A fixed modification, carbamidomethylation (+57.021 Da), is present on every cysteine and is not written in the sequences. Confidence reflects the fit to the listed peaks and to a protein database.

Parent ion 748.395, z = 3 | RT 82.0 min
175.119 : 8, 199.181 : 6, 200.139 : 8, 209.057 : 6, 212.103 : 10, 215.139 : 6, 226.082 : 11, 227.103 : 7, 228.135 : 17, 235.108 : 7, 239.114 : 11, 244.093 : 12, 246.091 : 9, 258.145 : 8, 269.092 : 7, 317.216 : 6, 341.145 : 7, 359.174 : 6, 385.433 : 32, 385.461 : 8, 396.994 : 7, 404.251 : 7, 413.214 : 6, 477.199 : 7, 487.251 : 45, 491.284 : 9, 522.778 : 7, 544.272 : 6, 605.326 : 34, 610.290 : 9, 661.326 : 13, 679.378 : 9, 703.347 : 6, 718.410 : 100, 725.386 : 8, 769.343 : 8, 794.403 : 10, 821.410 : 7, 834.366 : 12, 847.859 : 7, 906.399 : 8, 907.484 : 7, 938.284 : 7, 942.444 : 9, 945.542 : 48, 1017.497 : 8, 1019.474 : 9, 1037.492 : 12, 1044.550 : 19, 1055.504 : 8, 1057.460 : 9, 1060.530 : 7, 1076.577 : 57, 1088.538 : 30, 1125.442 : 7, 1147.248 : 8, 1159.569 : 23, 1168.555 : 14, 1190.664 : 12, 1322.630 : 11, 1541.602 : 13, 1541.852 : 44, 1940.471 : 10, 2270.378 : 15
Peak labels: 317.216 y(3) +GIK, 404.251 y(4) +S, 491.284 y(5) +S, 605.326 y(6) +N, 718.410 y(7) +L, 945.542 y(9) +NI, 1076.577 y(10) +M, 244.093 b(2) +EN, 341.145 b(3) +P, 769.343 b(7), 226.082 b(2)-H2O, 1037.492 b(10)-NH3, 258.145 internal-SGI, 359.174 internal-IMN
Proposed peptide: ENPNSLNTALIMNILNSSGIK
How sure: near certain
PTMs: none | Theoretical neutral mass: 2242.1627 Da | Bonds covered: 10 of 20 | Protein: DUF342 domain-containing protein (FUT82_06145, A0A0B7GQR1) | Neutral mass: 2242.163 Da

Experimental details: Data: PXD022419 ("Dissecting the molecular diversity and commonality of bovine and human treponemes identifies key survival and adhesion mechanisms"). Sample details: organism: Treponema phagedenis; material: cell pellet. The peptides result from digestion with trypsin. For these measurements the instrument was Q Exactive.